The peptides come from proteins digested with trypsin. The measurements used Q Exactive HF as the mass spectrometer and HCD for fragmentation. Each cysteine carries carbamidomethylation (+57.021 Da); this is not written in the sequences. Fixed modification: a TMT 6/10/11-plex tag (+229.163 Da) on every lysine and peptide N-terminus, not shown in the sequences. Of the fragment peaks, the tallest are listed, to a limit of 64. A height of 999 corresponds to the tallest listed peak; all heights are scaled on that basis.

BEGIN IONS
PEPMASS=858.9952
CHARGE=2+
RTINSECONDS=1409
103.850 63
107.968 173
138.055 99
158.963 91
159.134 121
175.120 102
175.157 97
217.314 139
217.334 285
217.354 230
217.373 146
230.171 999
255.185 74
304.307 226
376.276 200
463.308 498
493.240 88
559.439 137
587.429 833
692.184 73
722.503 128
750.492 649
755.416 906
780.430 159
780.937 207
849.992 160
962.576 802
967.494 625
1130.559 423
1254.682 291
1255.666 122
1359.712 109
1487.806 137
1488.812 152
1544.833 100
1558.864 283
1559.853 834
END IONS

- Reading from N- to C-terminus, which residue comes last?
  Lysine, K.

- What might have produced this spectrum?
  1. KYPDYESK (confidence 99%)

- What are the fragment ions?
  376.276 (y1); 463.308 (y2); 755.416 (y4); 967.494 (y6); 1130.559 (y7); 587.429 (b1); 750.492 (b2); 962.576 (b4); 1254.682 (b6); 559.439 (a1); 722.503 (a2); 849.992 (precursor-18^2); 230.171 (intact tag)

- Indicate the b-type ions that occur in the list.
  b1, b2, b4 and b6.

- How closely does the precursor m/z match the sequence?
  The calculated m/z equals 858.9924; accordingly, the error equals +3.2 ppm.